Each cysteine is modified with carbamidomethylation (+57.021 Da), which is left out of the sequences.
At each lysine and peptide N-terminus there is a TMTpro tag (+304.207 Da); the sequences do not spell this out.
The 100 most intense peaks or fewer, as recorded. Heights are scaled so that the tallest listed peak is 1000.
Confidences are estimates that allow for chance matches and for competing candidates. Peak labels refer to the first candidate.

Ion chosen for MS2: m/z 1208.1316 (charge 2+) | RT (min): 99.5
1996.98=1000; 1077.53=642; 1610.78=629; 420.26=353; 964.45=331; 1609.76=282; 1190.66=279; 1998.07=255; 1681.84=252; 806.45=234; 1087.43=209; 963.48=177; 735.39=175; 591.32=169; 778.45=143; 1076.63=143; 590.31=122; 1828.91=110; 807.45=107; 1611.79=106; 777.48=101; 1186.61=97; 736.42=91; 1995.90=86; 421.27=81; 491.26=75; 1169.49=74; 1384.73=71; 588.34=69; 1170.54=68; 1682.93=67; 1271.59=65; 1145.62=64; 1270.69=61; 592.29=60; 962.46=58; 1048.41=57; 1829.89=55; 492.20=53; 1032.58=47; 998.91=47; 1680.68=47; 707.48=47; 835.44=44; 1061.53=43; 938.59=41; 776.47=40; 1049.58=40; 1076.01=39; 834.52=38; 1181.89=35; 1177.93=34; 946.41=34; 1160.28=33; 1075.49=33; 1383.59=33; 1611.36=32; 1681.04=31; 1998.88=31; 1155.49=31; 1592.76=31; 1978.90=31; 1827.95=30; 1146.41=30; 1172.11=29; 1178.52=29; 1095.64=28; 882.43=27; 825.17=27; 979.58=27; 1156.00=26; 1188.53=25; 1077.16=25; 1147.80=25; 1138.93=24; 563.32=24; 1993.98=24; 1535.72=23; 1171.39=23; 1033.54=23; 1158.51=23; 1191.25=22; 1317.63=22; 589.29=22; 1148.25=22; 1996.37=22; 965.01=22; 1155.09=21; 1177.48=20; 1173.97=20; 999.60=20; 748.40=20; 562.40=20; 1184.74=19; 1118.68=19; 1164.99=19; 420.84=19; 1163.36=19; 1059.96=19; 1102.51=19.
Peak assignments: y8 938.59, y11 1169.49, y12 1270.69, y15 1609.76, y17 1827.95, y19 1995.90, b1 420.26, b3 588.34, b4 735.39, b5 806.45, b7 1032.58, b8 1145.62, y15-17 1592.76, y19-17 1978.90, a4 707.48, a5 778.45, b3 isotope 589.29, b4 isotope 736.42, b5 isotope 807.45, b7 isotope 1033.54, y11 isotope 1170.54
Putative IDs:
#1 DPAFAPELTGSSGPFTIFTR (good)
Modifications: only the fixed ones
Chemical formula: C105[13C]7H168N24[15N]2O33
Theoretical neutral mass: 2414.2443 Da
Mass error: +1.8 ppm
Matched intensity: 24%
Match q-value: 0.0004
From protein: biotin carboxylase (KY5_5057c, A0A291QF60)
Position in protein: 425-444
Organism: Streptomyces formicae
Measured neutral mass: 2414.249 Da
Order taken from the database: P2-A3, P6-E7, G10-S12, G13-R20

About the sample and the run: The material is from Streptomyces formicae. Conditions of this sample: material: whole-cell biomass; medium: SFM agar; time: 5 days growth. Cleavage enzyme: trypsin. The instrument in this experiment was Orbitrap Eclipse; ions were fragmented by CID. The fragment scans are low resolution (about ±0.5 m/z).